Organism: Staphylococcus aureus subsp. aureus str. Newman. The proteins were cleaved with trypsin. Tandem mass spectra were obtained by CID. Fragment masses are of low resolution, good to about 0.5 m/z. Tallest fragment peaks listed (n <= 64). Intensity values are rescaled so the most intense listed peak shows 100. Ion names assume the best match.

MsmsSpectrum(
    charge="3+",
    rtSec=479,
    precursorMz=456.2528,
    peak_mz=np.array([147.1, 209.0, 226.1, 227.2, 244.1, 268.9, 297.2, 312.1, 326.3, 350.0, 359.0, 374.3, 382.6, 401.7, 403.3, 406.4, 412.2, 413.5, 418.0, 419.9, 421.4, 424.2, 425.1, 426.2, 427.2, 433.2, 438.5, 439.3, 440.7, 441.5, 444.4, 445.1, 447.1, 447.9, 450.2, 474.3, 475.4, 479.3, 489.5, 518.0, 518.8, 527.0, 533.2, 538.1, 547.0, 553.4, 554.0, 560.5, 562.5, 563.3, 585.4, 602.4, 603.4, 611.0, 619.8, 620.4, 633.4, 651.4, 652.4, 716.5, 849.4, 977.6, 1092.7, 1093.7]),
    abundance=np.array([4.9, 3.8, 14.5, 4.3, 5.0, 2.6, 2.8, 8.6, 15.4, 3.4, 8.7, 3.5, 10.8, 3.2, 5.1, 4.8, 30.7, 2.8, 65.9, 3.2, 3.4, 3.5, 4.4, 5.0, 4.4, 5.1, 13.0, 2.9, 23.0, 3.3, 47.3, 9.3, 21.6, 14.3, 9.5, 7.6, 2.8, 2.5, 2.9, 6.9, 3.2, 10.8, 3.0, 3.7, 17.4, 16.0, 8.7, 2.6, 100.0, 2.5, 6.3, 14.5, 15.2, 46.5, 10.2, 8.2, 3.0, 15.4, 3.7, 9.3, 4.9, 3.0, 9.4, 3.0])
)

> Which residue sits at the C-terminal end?
K, lysine.

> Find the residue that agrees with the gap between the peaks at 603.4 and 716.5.
A difference of 113.1 is observed; it matches leucine or isoleucine (L/I), residue mass 113.1.

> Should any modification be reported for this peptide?
No modifications to list.

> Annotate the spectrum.
y_1 (147.1), b_2-H2O (226.1), b_2 (244.1), b_3-H2O (297.2), b_6^2 (326.3), y_7^2 (359.0), b_7^2 (382.6), y_4 (403.3), y_12-H2O^3 (412.2), y_12^3 (418.0), b_4-NH3 (426.2), b_8-H2O^2 (438.5), b_8^2 (447.1), y_10^2 (527.0), b_11^2 (547.0), y_11-H2O^2 (553.4), y_11^2 (562.5), y_6 (603.4), b_12^2 (611.0), b_6-H2O (633.4), b_6 (651.4), b_6+i (652.4), y_7 (716.5), b_11 (1092.7), b_11+i (1093.7)

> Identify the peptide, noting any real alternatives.
DKAQAHIEAGAKK
Probability correct: 0.99

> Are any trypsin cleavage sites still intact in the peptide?
The missed-cleavage count is 2, with no cut after K2 and K12.